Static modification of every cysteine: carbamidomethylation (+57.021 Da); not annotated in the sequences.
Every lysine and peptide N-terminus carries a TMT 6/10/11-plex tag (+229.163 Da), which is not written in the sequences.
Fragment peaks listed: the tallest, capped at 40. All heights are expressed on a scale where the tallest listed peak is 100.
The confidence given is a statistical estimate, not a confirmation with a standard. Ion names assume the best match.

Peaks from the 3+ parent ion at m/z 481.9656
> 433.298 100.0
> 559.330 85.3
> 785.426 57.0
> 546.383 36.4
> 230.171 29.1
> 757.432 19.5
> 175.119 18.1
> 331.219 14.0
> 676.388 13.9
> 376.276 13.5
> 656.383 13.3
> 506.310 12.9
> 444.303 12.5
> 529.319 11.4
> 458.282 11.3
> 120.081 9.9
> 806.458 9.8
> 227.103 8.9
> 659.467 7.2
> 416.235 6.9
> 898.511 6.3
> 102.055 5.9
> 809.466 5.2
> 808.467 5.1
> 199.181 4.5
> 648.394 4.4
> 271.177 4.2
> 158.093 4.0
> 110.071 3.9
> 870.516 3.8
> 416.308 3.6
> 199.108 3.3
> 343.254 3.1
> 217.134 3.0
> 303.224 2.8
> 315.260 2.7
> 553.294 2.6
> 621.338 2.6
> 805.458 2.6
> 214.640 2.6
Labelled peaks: 376.276 (y1) | 433.298 (y2) | 546.383 (y3) | 659.467 (y4) | 331.219 (b1) | 444.303 (b2) | 559.330 (b3) | 656.383 (b4) | 785.426 (b5) | 898.511 (b6) | 303.224 (a1) | 416.308 (a2) | 757.432 (a5) | 870.516 (a6) | 199.108 (int(PE-CO)) | 227.103 (int(PE)) | 102.055 (imm. E) | 230.171 (tag ion)
Putative IDs: {"TIDPELLGK": "99%"}
Modifications: only the fixed ones
Calculated monoisotopic mass: 1442.8750 Da
Error: -0.0 ppm
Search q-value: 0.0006
Species: Homo sapiens
Precursor neutral mass: 1442.875 Da
Order taken from the database: none

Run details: Organism of origin: Homo sapiens. Sample details: strain: iPSC line with NKX2-1 GFP and SFTPC tdTomato reporters; material: iPSC-derived alveolar epithelial type 2 cells; genotype: doxycycline-inducible KRAS G12D in AAVS1; extract: whole proteome; tmt mix: doxycycline vs vehicle. The digest was prepared with trypsin. MS instrument: Q Exactive HF-X. Charge deconvolution was applied to those fragments whose charge was readable.